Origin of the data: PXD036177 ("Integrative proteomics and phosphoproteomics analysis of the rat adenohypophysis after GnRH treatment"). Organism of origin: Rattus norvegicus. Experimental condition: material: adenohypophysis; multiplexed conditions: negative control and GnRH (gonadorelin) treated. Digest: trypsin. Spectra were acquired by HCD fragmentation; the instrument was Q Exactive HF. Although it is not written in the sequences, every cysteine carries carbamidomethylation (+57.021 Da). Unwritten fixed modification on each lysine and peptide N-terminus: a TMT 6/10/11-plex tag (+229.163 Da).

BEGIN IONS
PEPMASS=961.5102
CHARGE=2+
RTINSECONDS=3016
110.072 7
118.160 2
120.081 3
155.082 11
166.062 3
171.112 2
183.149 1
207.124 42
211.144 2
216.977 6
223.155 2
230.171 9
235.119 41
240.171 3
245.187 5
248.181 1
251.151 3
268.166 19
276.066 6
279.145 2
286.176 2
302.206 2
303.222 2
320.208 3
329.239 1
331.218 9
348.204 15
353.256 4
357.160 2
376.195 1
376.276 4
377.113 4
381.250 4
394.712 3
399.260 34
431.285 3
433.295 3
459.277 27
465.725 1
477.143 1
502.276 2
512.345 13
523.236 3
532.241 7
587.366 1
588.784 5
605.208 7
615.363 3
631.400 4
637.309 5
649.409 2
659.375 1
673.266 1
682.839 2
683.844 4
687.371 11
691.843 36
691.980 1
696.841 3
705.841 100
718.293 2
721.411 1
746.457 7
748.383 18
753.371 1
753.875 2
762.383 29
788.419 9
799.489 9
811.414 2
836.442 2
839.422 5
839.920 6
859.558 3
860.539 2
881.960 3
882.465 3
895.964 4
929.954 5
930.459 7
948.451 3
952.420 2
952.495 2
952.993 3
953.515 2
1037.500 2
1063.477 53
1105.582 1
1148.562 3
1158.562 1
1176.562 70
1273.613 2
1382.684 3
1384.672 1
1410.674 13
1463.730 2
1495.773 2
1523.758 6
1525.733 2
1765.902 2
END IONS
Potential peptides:
1) TQPMTCDLPHLPGLL (confidence 99%)
Monoisotopic mass: 1921.0004 Da
Mass error: +2.8 ppm
Matched intensity: 77%
Cleavages seen: 14 of 14
Neutral mass: 1921.006 Da
Order not fixed by the main ion series: none
Ion assignments: 110.072 immonium H | 155.082 int PG | 171.112 int GL | 183.149 int LP-CO | 207.124 int PH-CO | 211.144 int LP | 223.155 int HL-CO | 230.171 cleaved tag | 235.119 int PH | 245.187 y2 | 251.151 int HL | 268.166 int LPG | 276.066 int CD | 302.206 y3 | 303.222 a1 | 331.218 b1 | 348.204 int LPH | 357.160 int QPM | 377.113 int TCD | 381.250 y4-H2O | 399.260 y4 | 431.285 a2 | 459.277 b2 | 502.276 int PHLPG | 512.345 y5 | 605.208 int PMTCD | 615.363 int PHLPGL | 649.409 y6 | 659.375 a4 | 683.844 y12++ | 687.371 b4 | 696.841 b10-H2O++ | 705.841 b10++ | 718.293 int PMTCDL | 746.457 y7 | 753.371 b11-H2O++ | 753.875 b11-NH3++ | 762.383 b11++ | 788.419 b5 | 839.422 b13++ | 839.920 b13++ isotope | 895.964 b14++ | 948.451 b6 | 952.993 prec-NH3++ | 1063.477 b7 | 1148.562 a8 | 1176.562 b8 | 1273.613 b9 | 1382.684 a10 | 1410.674 b10 | 1463.730 y13 | 1523.758 b11